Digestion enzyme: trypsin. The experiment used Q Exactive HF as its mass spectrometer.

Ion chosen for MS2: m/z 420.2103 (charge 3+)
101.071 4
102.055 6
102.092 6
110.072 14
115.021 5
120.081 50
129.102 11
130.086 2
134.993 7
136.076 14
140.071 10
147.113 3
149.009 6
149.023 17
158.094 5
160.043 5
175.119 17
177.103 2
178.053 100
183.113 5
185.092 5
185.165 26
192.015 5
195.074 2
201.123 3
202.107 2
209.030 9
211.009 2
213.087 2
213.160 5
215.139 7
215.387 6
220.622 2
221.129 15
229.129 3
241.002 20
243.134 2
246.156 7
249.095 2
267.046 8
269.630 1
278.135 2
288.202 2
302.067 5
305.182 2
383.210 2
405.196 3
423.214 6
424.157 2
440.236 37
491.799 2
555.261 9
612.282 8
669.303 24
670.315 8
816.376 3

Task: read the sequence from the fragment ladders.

The 3+ precursor at m/z 420.2103 corresponds to a neutral mass of 1257.609 Da.

y-ion series, C-terminus onward, starting at 19.018 (water plus a proton):
y1 175.119: +156.101 = R
y2 246.156: +71.037 = A
y3 383.210: +137.054 = H
y4 440.236: +57.026 = G
y5 555.261: +115.025 = D
y6 612.282: +57.021 = G
y7 669.303: +57.021 = G
y8 816.376: +147.073 = F
What is left from the last y ion to MH+: 442.24 = residues left unassigned

Sequence with mass gaps: [gap 442.24]FGGDGHAR.

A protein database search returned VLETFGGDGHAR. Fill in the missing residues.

- VLET: calculated 442.243, observed 442.24
Total: 1257.610 Da calculated, 1257.609 Da from the precursor.

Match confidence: secure, 99%
Identified fragments: 175.119 -> y(1), 246.156 -> y(2), 383.210 -> y(3), 440.236 -> y(4), 220.622 -> y(4)^2, 555.261 -> y(5), 278.135 -> y(5)^2, 612.282 -> y(6), 669.303 -> y(7), 816.376 -> y(8), 213.160 -> b(2), 158.094 -> y(1)-NH3, 229.129 -> y(2)-NH3, 423.214 -> y(4)-NH3, 185.165 -> a(2), 215.139 -> internal-LE-CO, 243.134 -> internal-LE, 102.055 -> imm. E, 110.072 -> imm. H, 120.081 -> imm. F